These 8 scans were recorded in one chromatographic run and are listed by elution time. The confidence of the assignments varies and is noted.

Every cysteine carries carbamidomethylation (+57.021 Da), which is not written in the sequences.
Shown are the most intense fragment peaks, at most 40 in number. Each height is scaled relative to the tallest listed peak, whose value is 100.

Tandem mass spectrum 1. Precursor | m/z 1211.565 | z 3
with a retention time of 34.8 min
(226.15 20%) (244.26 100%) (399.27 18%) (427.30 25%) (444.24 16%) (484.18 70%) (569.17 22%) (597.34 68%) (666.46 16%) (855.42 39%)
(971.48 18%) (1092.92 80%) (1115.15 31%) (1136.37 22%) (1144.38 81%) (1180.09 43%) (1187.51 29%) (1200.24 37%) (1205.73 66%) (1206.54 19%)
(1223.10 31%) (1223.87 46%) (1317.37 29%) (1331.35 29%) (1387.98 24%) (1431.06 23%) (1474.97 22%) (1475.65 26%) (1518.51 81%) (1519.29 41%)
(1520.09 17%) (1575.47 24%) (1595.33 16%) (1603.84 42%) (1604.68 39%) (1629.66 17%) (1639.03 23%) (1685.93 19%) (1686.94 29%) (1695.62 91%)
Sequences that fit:
1) SDSHGLSSSLTDSSSPGVGASCRPSSQ(deam)PIMSQSLPK, probability 0.45
2) SDSHGLSSSLTDSSSPGVGASCRPSSQPIMSQ(deam)SLPK, probability 0.35
Neutral mass: 3631.673 Da
Annotation under the best match:
y(2): 244.26
b(34)++: 1695.62
y(34)+++: 1144.38
y(30)++: 1518.51
y(21)++ or b(33)+++: 1092.92
b(5): 484.18
b(6): 597.34
parent-H2O+++: 1205.73
y(24)++: 1223.87
y(23)++: 1180.09
y(32)++: 1603.84
b(25)-H2O++: 1200.24
b(27)++: 1317.37
b(12): 1187.51
y(29)++: 1475.65
b(4): 427.30
y(31)++: 1575.47
y(27)++: 1387.98
b(33)++: 1639.03
y(22)++: 1136.37
y(2)-H2O: 226.15
a(4): 399.27
b(10): 971.48
b(33)-H2O++: 1629.66
y(4): 444.24
b(7)-H2O: 666.46

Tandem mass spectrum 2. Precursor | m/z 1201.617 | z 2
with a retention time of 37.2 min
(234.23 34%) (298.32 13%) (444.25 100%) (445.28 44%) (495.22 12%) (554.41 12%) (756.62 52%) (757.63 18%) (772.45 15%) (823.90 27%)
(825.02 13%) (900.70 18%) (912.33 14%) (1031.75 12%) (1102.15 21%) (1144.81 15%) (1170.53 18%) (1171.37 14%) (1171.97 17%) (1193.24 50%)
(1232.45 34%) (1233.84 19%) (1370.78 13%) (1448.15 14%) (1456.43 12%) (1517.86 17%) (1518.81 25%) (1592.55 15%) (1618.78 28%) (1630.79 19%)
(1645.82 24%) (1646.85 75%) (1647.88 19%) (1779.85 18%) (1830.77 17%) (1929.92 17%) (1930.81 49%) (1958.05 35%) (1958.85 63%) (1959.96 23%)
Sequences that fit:
1) VVSSEGGRPSVDLSFQPSQPLSK isolated at M+1, probability 0.60
2) VVSSEGGRPSVDLSFQ(deam)PSQPLSK, probability 0.25
Protein match: Tuberin (TSC2, P49815)
Neutral mass: 2401.219 Da (M+1 peak)
Annotation under the best match:
y(4): 444.25
y(7): 756.62
b(19): 1958.05
y(2): 234.23
b(16): 1645.82
y(21)++: 1102.15
y(7) iso1: 757.63
b(12): 1170.53
b(15): 1517.86
b(8): 772.45
b(12) iso1: 1171.37
b(14): 1370.78
y(5)-H2O: 554.41
y(9): 1031.75

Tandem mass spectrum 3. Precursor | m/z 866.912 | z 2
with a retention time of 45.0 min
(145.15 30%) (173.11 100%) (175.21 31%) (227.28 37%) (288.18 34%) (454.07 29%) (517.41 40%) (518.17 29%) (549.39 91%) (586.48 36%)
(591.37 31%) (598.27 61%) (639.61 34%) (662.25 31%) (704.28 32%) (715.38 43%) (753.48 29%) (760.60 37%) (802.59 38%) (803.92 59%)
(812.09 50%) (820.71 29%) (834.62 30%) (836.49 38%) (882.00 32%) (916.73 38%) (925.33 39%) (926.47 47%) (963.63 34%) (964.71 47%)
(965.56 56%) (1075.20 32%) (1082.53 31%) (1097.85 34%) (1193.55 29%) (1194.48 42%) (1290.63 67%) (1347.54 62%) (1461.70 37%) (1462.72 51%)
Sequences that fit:
1) TAVDGPDLEMLTGQ(deam)ER, probability 0.55
2) TAVDGPDLEMLTGQER isolated at M+1, probability 0.20
Neutral mass: 1731.809 Da
Annotation under the best match:
b(2): 173.11
y(8): 964.71
y(13): 1461.70
y(6): 704.28
y(5): 591.37
y(1): 175.21
a(2): 145.15

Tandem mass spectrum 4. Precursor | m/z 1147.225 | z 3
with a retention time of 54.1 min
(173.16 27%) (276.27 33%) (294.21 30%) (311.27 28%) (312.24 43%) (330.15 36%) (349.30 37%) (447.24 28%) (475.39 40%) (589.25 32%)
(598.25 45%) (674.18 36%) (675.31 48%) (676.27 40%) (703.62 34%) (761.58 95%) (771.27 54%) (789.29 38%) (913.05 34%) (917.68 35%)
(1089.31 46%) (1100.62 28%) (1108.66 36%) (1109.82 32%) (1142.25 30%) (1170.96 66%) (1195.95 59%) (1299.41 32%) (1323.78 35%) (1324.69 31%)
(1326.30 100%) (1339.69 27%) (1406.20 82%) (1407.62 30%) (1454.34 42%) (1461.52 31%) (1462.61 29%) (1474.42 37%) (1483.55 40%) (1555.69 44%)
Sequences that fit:
1) SSHYGGSLPNVNQIGSGLAEFQSPLHSPLDSSR isolated at M+1, probability 0.40
2) SSHYGGSLPNVNQIGSGLAEFQ(deam)SPLHSPLDSSR, probability 0.20
3) SSHYGGSLPN(deam)VNQIGSGLAEFQSPLHSPLDSSR, probability 0.15
4) SSHYGGSLPNVNQ(deam)IGSGLAEFQSPLHSPLDSSR, probability 0.10
Neutral mass: 3438.653 Da (M+1 peak)
Annotation under the best match:
y(7): 761.58
y(22)++: 1170.96
y(11): 1195.95
y(31)+++ or b(32)+++: 1089.31
b(3): 312.24
y(28)++: 1454.34
b(4): 475.39
b(8): 789.29
y(3): 349.30
y(6): 674.18
y(10): 1108.66
y(12): 1323.78
b(6): 589.25
y(12) iso1: 1324.69
b(3)-H2O: 294.21
y(4)-NH3 or a(4): 447.24
b(26)++: 1339.69

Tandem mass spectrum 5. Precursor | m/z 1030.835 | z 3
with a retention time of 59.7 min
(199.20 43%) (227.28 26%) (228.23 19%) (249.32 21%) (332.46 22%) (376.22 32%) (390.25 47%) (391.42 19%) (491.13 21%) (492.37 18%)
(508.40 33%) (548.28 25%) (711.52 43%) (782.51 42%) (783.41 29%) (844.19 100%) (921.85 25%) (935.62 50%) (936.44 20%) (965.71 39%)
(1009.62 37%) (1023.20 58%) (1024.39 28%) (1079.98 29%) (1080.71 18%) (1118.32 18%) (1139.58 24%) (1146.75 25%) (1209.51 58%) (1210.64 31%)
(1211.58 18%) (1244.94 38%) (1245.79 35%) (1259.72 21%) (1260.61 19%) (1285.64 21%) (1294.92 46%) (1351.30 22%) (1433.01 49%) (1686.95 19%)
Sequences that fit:
1) AHLGIVSQ(deam)EPILFDCSIAENIAYGDNSR, probability 0.55
2) AHLGIVSQEPILFDCSIAENIAYGDNSR isolated at M+1, probability 0.25
Neutral mass: 3089.483 Da
Annotation under the best match:
y(11): 1209.51
y(26)-H2O++: 1433.01
y(6): 711.52
y(7): 782.51
y(9): 1009.62
y(3): 376.22
y(11) iso1: 1210.64
b(11): 1146.75
y(5): 548.28
y(4): 491.13
b(12): 1259.72
b(12) iso1: 1260.61

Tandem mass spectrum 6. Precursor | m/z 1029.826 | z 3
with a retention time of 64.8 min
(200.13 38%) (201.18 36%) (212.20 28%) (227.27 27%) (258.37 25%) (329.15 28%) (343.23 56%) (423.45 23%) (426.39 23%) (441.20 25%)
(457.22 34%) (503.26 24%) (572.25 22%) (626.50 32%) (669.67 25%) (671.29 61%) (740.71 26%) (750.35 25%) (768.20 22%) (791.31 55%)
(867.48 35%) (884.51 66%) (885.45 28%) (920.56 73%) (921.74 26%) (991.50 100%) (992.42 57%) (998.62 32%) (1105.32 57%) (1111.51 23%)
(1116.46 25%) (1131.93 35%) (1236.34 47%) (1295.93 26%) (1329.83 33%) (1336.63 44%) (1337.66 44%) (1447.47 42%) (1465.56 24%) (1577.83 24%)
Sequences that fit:
1) AEQQDVNVNPEITALQTMLAECQENLK isolated at M+1, probability 0.60
2) AEQQDVNVNPEITALQ(deam)TMLAECQENLK, probability 0.15
Neutral mass: 3086.456 Da (M+1 peak)
Annotation under the best match:
y(8): 991.50
y(7): 920.56
b(8): 884.51
b(6): 671.29
y(8) iso1: 992.42
y(6): 791.31
b(12): 1337.66
y(11): 1336.63
b(4): 457.22
b(9): 998.62
b(3): 329.15
b(8) iso1: 885.45
y(7) iso1: 921.74
y(13): 1577.83
y(4): 503.26
b(5): 572.25

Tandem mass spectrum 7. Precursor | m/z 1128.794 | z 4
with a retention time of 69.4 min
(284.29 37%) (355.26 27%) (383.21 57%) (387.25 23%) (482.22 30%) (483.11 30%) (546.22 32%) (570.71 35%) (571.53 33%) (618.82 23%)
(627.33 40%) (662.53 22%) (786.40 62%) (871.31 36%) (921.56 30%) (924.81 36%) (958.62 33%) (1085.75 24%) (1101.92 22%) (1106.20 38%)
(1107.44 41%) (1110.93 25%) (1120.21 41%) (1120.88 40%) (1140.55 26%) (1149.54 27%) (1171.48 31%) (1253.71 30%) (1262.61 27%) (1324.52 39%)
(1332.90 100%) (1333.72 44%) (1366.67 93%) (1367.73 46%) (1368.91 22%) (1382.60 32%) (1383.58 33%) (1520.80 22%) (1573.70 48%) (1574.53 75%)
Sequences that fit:
1) DNDGRLDPQELLPWVVPN(deam)NQGIAQEEALHLIDEMDLNGDK, probability 0.25
2) DNDGRLDPQELLPWVVPNN(deam)QGIAQEEALHLIDEMDLNGDK, probability 0.20
3) DNDGRLDPQELLPWVVPNNQ(deam)GIAQEEALHLIDEMDLNGDK, probability 0.15
4) DNDGRLDPQELLPWVVPNNQGIAQEEALHLIDEMDLNGDK isolated at M+1, probability 0.15
Neutral mass: 4511.147 Da
Annotation under the best match:
b(12): 1366.67
b(7): 786.40
y(28)++: 1573.70
b(12) iso1: 1367.73
b(11)++: 627.33
y(20)++: 1106.20
b(16)++: 924.81
b(10)++: 570.71
y(5): 546.22
y(25)++: 1382.60
y(8): 921.56
b(11): 1253.71
y(10): 1149.54
y(11): 1262.61
b(10): 1140.55

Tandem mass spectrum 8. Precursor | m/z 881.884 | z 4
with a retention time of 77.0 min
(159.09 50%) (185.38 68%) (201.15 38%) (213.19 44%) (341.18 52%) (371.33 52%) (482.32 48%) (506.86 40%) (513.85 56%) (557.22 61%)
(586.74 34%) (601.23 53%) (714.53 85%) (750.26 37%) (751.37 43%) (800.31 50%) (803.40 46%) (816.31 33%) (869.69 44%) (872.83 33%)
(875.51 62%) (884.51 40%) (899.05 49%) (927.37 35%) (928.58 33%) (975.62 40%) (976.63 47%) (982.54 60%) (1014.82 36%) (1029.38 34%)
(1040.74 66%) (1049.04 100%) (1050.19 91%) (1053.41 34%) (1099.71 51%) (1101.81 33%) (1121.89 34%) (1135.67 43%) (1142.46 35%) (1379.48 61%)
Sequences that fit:
1) VLLRPGDFQSQWDEDDN(deam)EDESSSASDVMSHK, probability 0.60
2) VLLRPGDFQSQWDEDDNEDESSSASDVMSHK isolated at M+1, probability 0.25
Protein match: Rab11 family-interacting protein 1 (RAB11FIP1, Q6WKZ4)
Neutral mass: 3523.507 Da
Annotation under the best match:
b(12)++: 714.53
y(13): 1379.48
b(10)++: 557.22
b(9)++: 513.85
y(5): 601.23
y(3): 371.33
imm. W: 159.09
b(4): 482.32
y(7): 803.40
b(2): 213.19
y(16)++: 869.69
b(7): 751.37
y(11): 1135.67
y(20)++: 1142.46
y(17)++: 927.37

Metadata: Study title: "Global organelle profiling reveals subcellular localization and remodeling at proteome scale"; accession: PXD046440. The study covers Homo sapiens and Human coronavirus OC43. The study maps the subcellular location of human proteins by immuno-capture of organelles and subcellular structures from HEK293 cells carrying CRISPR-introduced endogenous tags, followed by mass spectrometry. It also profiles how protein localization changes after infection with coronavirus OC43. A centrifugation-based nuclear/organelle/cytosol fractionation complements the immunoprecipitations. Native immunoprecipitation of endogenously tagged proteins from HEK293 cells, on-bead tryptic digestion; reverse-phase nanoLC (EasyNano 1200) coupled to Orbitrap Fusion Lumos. Conditions of this sample: strain: HEK293; material: cells. The proteins underwent trypsin digestion. How were the spectra acquired? On Orbitrap Fusion Lumos, using HCD. Fragment m/z values are accurate only to about 0.5.